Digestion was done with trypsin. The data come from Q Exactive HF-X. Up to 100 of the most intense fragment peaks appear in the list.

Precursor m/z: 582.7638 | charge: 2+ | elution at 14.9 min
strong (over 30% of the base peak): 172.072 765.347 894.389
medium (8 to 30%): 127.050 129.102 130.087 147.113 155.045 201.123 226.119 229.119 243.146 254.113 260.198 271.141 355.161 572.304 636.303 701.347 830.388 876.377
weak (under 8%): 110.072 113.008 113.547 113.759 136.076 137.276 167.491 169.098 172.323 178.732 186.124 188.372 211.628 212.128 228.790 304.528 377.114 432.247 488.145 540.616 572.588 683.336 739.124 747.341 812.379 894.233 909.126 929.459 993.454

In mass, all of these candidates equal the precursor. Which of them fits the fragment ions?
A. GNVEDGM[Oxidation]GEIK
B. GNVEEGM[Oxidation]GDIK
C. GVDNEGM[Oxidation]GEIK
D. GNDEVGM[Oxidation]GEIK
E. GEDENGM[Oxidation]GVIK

The answer is B.

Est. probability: 0.99
Annotation:
- b2, 172.072
- y7, 765.347
- y8, 894.389
- y7-64, 701.347
- y6, 636.303
- y2, 260.198
- y8-64, 830.388
- b3, 271.141
- b2-17, 155.045
- y6-64, 572.304
- y1, 147.113
- b3-17, 254.113
- y8-18, 876.377
- internal-VE-28, 201.123
- y1-18, 129.102
- internal-VE, 229.119
- a3, 243.146
- y1-17, 130.087
- y9, 993.454
- y4, 432.247
- y9-64, 929.459
- y7-18, 747.341
- internal-GM[Oxidation]GD, 377.114